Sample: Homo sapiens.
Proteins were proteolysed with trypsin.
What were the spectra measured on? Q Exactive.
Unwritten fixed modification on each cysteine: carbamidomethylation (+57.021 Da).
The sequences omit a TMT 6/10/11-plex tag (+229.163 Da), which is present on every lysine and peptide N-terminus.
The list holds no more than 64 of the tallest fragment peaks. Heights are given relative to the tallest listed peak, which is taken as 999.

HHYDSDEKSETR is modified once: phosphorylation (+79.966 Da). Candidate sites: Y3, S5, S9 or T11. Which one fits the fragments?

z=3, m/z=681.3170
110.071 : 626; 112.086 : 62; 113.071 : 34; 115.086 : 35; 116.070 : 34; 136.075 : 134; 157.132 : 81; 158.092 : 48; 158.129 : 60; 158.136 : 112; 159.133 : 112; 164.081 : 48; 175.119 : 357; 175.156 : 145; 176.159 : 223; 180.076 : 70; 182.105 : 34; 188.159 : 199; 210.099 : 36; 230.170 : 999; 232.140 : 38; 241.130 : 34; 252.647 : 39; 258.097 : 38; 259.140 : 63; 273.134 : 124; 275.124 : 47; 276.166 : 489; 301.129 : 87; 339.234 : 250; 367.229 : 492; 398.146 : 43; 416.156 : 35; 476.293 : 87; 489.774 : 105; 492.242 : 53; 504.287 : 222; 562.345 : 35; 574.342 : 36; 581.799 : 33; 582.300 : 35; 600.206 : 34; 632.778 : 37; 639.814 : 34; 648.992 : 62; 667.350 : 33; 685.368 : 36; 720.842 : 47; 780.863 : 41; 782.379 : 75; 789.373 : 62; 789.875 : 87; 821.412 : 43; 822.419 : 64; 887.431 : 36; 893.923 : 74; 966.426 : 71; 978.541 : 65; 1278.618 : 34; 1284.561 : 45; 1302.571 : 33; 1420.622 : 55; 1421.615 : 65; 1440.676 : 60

S5 carries the modification: HHYDS[+79.9663]DEKSETR. b3 at 667.350 and b4 at 782.379: consistent with S5, not with Y3. The observation of y6^2 at 489.774, y4 at 492.242 and y6 at 978.541 is consistent with S5 and inconsistent with S9. Placement on S5 fits y2 at 276.166, y6^2 at 489.774 and y6 at 978.541; placement on T11 does not.

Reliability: 0.99
Peak annotations: {"imm(H)": 110.07, "imm(R-NH3)": 112.09, "imm(Y)": 136.08, "y1-NH3": 158.09, "y1": 175.12, "cleaved tag": 230.17, "b2^2": 252.65, "y2-NH3": 259.14, "int. HY-CO": 273.13, "y2": 276.17, "int. HY": 301.13, "a1": 339.23, "b1": 367.23, "int. HYD": 416.16, "a2": 476.29, "y6^2": 489.77, "y4": 492.24, "b2": 504.29, "int. EKS": 574.34, "y8-H3PO4^2": 581.80, "y8-H3PO4^2 M+1": 582.30, "b3": 667.35, "y10-H3PO4^2": 720.84, "b4": 782.38, "y11-H3PO4^2": 789.37, "y11-H3PO4^2 M+1": 789.88, "b6-H3PO4": 966.43, "y6": 978.54, "y10-H3PO4": 1440.68}